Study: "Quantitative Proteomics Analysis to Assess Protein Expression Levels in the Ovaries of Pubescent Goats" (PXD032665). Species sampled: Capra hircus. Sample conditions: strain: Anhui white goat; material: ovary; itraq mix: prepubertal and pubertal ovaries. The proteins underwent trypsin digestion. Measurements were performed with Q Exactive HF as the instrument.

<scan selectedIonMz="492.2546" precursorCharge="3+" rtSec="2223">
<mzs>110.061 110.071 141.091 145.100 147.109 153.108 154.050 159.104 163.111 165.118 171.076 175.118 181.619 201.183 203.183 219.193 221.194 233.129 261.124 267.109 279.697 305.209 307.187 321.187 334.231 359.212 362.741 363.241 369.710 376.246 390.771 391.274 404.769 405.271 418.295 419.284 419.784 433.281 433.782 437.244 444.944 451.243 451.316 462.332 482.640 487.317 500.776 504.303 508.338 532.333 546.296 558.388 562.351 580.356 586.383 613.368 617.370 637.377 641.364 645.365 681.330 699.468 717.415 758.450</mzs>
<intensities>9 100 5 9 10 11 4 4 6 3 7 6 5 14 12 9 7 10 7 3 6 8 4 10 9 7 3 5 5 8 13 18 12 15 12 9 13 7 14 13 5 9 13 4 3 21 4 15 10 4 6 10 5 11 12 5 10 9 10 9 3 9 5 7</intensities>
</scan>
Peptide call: (itraq8)-INFDANSAYR 90%
Chemical formula: C58[13C]7H99N18[15N]O20 | Calculated mass: 1473.7519 Da | Precursor error: -6.7 ppm | Explained intensity: 4% | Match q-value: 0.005 | Precursor neutral mass: 1473.742 Da | Order not fixed by the main ion series: F3-D4, A5-Y9
Ion assignments:
mz,ion
418.295,b1
175.118,y1
532.333,b2
681.330,y6